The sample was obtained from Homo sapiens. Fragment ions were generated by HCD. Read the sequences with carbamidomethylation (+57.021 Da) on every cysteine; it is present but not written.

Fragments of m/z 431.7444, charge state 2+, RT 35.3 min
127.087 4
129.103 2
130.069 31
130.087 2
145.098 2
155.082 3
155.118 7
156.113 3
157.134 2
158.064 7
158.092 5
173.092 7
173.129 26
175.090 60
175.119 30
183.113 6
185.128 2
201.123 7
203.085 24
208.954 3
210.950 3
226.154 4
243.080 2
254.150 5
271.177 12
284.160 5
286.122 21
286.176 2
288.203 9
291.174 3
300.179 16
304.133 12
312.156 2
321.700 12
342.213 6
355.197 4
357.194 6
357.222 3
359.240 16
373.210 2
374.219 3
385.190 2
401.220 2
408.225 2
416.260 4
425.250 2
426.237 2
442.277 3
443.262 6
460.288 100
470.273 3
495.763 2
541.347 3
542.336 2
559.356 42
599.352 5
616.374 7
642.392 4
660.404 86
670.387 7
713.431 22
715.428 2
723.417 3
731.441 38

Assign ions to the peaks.
y1 175.119, y2 288.203, y3 359.240, y4 460.288, y5 559.356, y6 660.404, y7 731.441, b2 203.085, b3 304.133, y1-NH3 158.092, y2-NH3 271.177, y3-NH3 342.213, y4-H2O 442.277, y4-NH3 443.262, y5-H2O 541.347, y6-H2O 642.392, y6-H2O++ 321.700, y7-H2O 713.431, y7-H2O++ 357.222, b3-H2O 286.122, b4-H2O 385.190, a2 175.090, AT-CO internal 145.098, AT-H2O internal 155.082, AL-CO internal 157.134, AT internal 173.092, TV-CO internal 173.129, TV-H2O internal 183.113, AL internal 185.128, TV internal 201.123, TAL internal 286.176, ATVT internal 373.210

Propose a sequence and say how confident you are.
MATVTALR
Match confidence: 99%

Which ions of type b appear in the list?
b2 and b3.

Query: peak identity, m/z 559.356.
m/z 559.356 is identified as y5, representing the last 5 residues (VTALR), charge 1+.

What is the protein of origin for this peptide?
Fructose-bisphosphate aldolase C (ALDOC, P09972), residues 251 to 258 (shared; other genes: 1).

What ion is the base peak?
The ion y4 gives the peak at m/z 460.288; it corresponds to the last 4 residues (TALR), charge 1+.